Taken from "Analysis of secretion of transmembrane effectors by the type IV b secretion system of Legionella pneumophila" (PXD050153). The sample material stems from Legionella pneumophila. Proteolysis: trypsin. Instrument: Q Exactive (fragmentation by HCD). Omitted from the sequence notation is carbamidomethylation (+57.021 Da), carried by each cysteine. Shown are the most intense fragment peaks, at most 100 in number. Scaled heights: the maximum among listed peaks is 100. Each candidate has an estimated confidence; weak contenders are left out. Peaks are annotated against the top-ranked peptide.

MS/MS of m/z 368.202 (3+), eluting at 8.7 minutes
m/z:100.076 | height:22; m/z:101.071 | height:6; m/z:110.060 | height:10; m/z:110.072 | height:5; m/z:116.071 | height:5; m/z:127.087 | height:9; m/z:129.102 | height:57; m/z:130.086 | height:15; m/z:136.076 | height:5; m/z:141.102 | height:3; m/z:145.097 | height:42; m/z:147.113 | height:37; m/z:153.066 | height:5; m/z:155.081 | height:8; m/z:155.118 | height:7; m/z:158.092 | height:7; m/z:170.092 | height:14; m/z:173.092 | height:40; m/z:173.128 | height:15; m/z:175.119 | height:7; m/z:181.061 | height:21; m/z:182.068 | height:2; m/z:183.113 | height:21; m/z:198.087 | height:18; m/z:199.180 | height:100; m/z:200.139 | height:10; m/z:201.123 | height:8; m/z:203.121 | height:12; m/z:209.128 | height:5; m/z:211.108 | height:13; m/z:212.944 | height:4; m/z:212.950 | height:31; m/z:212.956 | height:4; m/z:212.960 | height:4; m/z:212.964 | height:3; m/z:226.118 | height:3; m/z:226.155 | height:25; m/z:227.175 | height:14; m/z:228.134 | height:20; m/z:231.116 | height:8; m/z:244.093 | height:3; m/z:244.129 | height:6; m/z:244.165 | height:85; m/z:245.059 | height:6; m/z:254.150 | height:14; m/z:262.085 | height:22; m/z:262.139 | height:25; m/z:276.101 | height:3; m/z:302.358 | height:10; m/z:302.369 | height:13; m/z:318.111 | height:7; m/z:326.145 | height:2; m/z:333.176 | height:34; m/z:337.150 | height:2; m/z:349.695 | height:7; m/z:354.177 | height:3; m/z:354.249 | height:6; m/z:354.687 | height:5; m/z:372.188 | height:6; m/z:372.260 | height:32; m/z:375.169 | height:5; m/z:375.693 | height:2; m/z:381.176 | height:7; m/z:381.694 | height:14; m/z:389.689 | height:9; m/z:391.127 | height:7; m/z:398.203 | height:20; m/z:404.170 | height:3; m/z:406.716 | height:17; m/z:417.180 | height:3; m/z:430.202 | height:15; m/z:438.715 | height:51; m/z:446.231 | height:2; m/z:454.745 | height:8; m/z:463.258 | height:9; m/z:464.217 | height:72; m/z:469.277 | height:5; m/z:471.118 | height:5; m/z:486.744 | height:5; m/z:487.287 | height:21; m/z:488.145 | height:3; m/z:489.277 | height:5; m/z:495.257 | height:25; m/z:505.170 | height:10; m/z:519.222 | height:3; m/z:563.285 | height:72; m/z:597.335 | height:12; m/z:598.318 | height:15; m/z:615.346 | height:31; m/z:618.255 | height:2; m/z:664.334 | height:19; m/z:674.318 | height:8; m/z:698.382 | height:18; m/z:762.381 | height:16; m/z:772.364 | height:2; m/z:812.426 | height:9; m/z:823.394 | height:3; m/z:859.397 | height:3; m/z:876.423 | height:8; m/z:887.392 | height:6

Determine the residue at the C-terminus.
The residue is lysine (K).

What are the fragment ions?
101.071 = immonium Q; 129.102 = y(1)-H2O; 130.086 = y(1)-NH3; 147.113 = y(1); 199.180 = a(2); 226.155 = y(2)-H2O; 227.175 = b(2); 244.165 = y(2); 349.695 = y(6)-CH4SO^2+; 354.249 = y(3)-H2O; 372.188 = int(QDK); 372.260 = y(3); 375.169 = int(LNM[+15.9949]); 381.694 = y(6)^2+; 391.127 = int(M[+15.9949]QD); 406.716 = y(7)-CH4SO^2+; 430.202 = y(7)-NH3^2+; 438.715 = y(7)^2+; 463.258 = y(8)-CH4SO^2+; 469.277 = y(4)-H2O; 486.744 = y(8)-NH3^2+; 487.287 = y(4); 495.257 = y(8)^2+; 505.170 = int(NM[+15.9949]QD); 519.222 = int(M[+15.9949]QDK); 597.335 = y(5)-H2O; 598.318 = y(5)-NH3; 615.346 = y(5); 698.382 = y(6)-CH4SO; 762.381 = y(6); 812.426 = y(7)-CH4SO; 859.397 = y(7)-NH3; 876.423 = y(7)

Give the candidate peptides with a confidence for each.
{"LLNM[+15.9949]QDKPK": "high"}

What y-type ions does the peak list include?
y1, y2, y3, y4, y5, y6, y7 and y8.

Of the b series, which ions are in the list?
b2.

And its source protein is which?
DUF853 domain-containing protein (C3928_02030, A0A2S6F6X4), residues 267 to 275 (shared; other genes: 4).